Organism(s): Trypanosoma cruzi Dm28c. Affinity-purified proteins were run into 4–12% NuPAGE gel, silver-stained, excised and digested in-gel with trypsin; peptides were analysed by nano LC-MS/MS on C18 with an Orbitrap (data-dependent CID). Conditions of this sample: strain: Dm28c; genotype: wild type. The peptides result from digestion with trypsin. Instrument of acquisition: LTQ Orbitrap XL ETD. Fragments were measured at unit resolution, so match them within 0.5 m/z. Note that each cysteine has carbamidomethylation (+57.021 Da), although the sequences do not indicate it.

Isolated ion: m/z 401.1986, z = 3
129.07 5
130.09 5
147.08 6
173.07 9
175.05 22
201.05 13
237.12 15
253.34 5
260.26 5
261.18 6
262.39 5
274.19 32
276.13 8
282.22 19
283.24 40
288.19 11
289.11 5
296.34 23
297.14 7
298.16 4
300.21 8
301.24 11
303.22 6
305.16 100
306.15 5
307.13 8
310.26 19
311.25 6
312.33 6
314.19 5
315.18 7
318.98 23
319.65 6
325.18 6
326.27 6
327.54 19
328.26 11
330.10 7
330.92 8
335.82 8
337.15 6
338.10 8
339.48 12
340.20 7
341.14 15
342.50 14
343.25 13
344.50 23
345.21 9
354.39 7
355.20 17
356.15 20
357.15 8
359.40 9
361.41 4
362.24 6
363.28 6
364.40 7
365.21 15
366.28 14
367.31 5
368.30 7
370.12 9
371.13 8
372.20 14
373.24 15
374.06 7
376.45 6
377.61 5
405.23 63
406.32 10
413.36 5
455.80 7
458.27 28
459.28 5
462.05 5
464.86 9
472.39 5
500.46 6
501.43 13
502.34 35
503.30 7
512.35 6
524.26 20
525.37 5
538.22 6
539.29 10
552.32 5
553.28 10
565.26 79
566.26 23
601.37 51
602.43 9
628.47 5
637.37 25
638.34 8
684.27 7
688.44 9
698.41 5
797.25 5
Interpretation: SLHDALCMVR (99%)
Mods: only the fixed ones
Elemental formula: C49H84N16O15S2
Calculated monoisotopic mass: 1200.5743 Da
Error: -0.3 ppm
Share of listed intensity explained: 31%
Cleavages seen: 7 of 9
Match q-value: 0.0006
Taxon: Trypanosoma cruzi
Fragment ions:
ion	m/z
a2	173.07
y1	175.05
b2	201.05
y2	274.19
y4++	283.24
a3 or b6-H2O++	310.26
b3	338.10
y3	405.23
y3 13C	406.32
b8++	464.86
y8++	501.43
b5	524.26
b5 13C	525.37
y4	565.26
y4 13C	566.26
b6	637.37
b6 13C	638.34